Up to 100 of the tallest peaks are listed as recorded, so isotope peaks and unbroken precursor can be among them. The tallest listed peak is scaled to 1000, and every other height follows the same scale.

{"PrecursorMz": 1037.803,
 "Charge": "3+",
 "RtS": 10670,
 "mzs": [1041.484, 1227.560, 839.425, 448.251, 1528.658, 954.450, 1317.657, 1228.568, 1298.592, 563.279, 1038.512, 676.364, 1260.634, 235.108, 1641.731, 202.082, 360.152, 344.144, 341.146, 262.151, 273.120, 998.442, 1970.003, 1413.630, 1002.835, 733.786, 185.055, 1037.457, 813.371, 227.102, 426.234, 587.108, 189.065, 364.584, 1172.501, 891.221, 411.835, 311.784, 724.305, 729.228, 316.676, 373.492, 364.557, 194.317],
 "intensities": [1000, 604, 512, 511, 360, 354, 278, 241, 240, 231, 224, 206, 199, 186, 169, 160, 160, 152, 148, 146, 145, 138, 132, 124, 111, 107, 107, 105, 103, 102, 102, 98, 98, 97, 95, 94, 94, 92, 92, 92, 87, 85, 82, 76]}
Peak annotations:
- b2-NH3, 185.055
- b2, 202.082
- PE internal, 227.102
- y2, 262.151
- b3, 273.120
- PEN internal, 341.146
- LDD internal, 344.144
- b4, 360.152
- y4, 448.251
- y5, 563.279
- y6, 676.364
- b8, 813.371
- y7, 839.425
- y8, 954.450
- y9, 1041.484
- b11, 1172.501
- y10, 1227.560
- y10 isotope, 1228.568
- y11, 1298.592
- y12, 1413.630
- y13, 1528.658
- y14, 1641.731
Peptide: NSASPENLEETNALLDDAWSDYLDSVSR, probability 0.99
Mods: none
Theoretical neutral mass: 3110.3952 Da
Bonds covered: 17 of 27
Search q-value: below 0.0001
Organism: Chlorobaculum tepidum
Order taken from the database: N1-S2, P5-L8, E9-T11, N12-L14, S25-V26, S27-R28

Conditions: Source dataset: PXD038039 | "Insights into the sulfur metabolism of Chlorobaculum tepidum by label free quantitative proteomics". Sample from Chlorobaculum tepidum TLS. The protein sample was treated with trypsin for digestion. Note that fragmentation was by HCD.